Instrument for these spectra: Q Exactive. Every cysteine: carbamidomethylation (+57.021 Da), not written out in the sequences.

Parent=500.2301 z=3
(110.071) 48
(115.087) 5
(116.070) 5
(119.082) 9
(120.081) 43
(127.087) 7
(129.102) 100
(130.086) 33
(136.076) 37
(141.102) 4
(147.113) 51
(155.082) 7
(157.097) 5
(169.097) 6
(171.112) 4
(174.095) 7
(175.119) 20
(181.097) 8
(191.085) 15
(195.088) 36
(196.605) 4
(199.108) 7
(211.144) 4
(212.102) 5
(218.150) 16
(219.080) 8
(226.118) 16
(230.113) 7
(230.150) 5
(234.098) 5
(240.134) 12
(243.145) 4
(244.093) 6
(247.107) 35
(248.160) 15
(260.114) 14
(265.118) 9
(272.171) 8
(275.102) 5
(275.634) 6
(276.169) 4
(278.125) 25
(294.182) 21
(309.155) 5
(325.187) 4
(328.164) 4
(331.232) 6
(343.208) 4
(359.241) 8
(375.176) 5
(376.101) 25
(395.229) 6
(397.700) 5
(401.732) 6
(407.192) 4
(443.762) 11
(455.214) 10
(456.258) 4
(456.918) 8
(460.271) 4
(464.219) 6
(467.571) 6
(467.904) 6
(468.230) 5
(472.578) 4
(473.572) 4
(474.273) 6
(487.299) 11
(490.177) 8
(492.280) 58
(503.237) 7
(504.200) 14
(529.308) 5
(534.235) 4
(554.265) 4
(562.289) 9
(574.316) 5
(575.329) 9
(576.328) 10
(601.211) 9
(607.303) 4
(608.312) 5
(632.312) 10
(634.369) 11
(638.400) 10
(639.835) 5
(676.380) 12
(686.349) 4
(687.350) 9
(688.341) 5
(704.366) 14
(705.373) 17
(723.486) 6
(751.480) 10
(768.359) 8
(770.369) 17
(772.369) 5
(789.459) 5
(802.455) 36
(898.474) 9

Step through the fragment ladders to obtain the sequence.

Precursor m/z 500.2301 at 3+ works out to 1497.668 Da neutral mass.

y series, C-terminal residue first, counted from water plus a proton (19.018):
y1 147.113: +128.095 = K
y2 294.182: +147.069 = F
y3 395.229: +101.047 = T
y4 492.280: +97.051 = P
y5 607.303: +115.023 = D
y6 770.369: +163.066 = Y
y7 898.474: +128.105 = K
Gap from the last y ion to MH+: 600.20 = a gap, not read here

We read the b series from the N-terminus, starting from a proton (1.007):
b2 195.088: +194.081 = tentatively G + H, order unknown
b3 376.101: +181.013 = T(+79.97)
b5 601.211: +225.110 = tentatively P + Q, order unknown

Sequence with mass gaps: [194.081]T[+79.9663][225.110]KYDPTFK.

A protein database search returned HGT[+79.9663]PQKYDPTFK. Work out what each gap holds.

The gap of 194.081 is HG, calculated 194.080.
The gap of 225.110 is PQ, calculated 225.111.
The peptide's calculated mass is 1497.665 Da.

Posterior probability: 0.99
Peak labels: 147.11 [y_1] | 294.18 [y_2] | 395.23 [y_3] | 492.28 [y_4] | 607.30 [y_5] | 770.37 [y_6] | 898.47 [y_7] | 562.29 [y_9(2+)] | 195.09 [b_2] | 376.10 [b_3] | 601.21 [b_5] | 504.20 [b_8(2+)] | 129.10 [y_1-18] | 130.09 [y_1-17] | 276.17 [y_2-18] | 474.27 [y_4-18] | 632.31 [y_11-98(2+)] | 278.13 [b_3-98] | 375.18 [b_4-98] | 503.24 [b_5-98] | 397.70 [b_7-98(2+)] | 455.21 [b_8-98(2+)] | 554.27 [b_10-98(2+)] | 467.57 [precursor-98(3+)] | 171.11 [internal PT-28] | 181.10 [internal PT-18] | 199.11 [internal PT] | 226.12 [internal PQ] | 407.19 [internal KYD] | 110.07 [imm. H] | 120.08 [imm. F] | 136.08 [imm. Y] | 467.90 [precursor-98(3+) iso1]